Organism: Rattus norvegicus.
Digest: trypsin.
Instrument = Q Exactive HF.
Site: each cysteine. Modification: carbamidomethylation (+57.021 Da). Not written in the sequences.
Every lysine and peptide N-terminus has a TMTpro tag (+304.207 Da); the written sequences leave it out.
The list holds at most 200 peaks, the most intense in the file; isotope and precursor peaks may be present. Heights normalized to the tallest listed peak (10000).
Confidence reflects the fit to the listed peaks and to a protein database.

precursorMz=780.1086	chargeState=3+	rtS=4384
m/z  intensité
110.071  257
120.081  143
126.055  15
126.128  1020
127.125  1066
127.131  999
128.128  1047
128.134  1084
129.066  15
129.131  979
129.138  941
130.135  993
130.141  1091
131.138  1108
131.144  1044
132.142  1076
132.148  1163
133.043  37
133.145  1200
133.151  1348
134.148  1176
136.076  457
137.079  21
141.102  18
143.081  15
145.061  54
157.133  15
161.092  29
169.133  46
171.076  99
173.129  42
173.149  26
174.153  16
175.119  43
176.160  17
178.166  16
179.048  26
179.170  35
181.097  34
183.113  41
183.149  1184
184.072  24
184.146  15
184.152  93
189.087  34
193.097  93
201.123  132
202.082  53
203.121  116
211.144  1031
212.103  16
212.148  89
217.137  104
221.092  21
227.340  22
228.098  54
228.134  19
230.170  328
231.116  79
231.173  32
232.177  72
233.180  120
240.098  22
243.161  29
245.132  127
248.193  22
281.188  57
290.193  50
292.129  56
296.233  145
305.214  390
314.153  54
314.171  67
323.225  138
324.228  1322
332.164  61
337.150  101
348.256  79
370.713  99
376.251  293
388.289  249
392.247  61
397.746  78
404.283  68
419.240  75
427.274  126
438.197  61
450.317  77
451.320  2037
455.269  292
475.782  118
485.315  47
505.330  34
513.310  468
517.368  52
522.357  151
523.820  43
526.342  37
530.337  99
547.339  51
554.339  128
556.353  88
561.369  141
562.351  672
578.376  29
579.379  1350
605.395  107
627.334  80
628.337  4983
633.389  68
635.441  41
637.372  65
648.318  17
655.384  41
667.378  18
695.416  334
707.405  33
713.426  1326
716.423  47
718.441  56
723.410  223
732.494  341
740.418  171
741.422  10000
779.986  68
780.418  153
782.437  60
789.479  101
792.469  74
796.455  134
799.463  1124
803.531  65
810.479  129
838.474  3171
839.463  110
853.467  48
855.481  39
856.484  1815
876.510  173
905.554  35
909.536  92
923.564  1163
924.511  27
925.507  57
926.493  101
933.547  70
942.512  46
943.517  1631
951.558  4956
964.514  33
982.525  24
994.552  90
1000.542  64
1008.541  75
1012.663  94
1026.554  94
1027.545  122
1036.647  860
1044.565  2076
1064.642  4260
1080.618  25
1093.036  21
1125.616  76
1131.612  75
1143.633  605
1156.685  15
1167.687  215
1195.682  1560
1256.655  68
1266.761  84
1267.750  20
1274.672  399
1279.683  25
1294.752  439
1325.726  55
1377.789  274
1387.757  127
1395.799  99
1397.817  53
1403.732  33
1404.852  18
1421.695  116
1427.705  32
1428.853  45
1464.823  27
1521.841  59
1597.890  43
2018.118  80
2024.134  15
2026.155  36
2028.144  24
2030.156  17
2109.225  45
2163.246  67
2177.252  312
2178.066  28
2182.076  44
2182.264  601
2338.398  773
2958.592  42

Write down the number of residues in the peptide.
16 amino acid residues.

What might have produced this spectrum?
AHDIPILMVTSGGYQK
Confidence in the match: 99%

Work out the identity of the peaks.
741.422 (b4) | 628.337 (b3) | 951.558 (b6) | 1064.642 (b7) | 838.474 (b5) | 1044.565 (y7) | 451.320 (y1) | 856.484 (y5) | 943.517 (y6) | 1195.682 (b8) | 579.379 (y2) | 133.151 (tag reporter) | 713.426 (a4) | 324.228 (internal IPI) | 133.145 (tag reporter) | 183.149 (internal IP-CO) | 134.148 (tag reporter) | 132.148 (tag reporter) | 923.564 (a6) | 799.463 (y4) | 131.138 (tag reporter) | 130.141 (tag reporter) | 128.134 (tag reporter) | 132.142 (tag reporter) | 127.125 (tag reporter) | 128.128 (tag reporter) | 131.144 (tag reporter) | 211.144 (internal IP) | 126.128 (tag reporter) | 127.131 (tag reporter) | 130.135 (tag reporter) | 129.131 (tag reporter) | 129.138 (tag reporter) | 1036.647 (a7) | 562.351 (y2-NH3) | 1143.633 (y8) | 513.310 (b2) | 136.076 (imm Y) | 1294.752 (b9) | 1274.672 (y9) | 305.214 (whole tag) | 376.251 (b1) | 455.269 (internal PILM) | 1377.789 (b10-H2O) | 110.071 (imm H) | 723.410 (b4-H2O) | 1167.687 (a8) | 561.369 (y2-H2O) | 201.123 (internal VT) | 810.479 (a5) | 554.339 (internal PILMV) | 245.132 (internal LM) | 1387.757 (y10) | 1027.545 (y7-NH3) | 203.121 (internal MV-CO) | 839.463 (y5-NH3) | 217.137 (internal LM-CO) | 926.493 (y6-NH3) | 1395.799 (b10) | 171.076 (internal TS-H2O) | 1026.554 (y7-H2O) | 184.152 (internal IP-CO iso1) | 193.097 (internal GY-CO) | 212.148 (internal IP iso1) | 1266.761 (a9) | 231.116 (internal MV) | 348.256 (a1) | 1125.616 (y8-H2O) | 933.547 (b6-H2O) | 1256.655 (y9-H2O) | 332.164 (internal MVT) | 782.437 (y4-NH3) | 1521.841 (b12-H2O) | 925.507 (y6-H2O) | 292.129 (internal YQ) | 314.153 (internal MVT-H2O) | 145.061 (internal SG) | 202.082 (internal SGG) | 290.193 (y2^2+) | 485.315 (a2) | 1597.890 (y12) | 523.820 (b7-H2O^2+) | 173.129 (internal VT-CO) | 655.384 (internal PILMVT) | 183.113 (internal VT-H2O) | 189.087 (internal TS) | 161.092 (internal TS-CO) | 1464.823 (b11-H2O) | 184.072 (internal SGG-H2O) | 137.079 (imm Y iso1) | 221.092 (internal GY)

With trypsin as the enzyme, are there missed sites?
None were missed.

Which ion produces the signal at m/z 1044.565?
m/z 1044.565 corresponds to y7, i.e. the last 7 residues (TSGGYQK), charge 1+.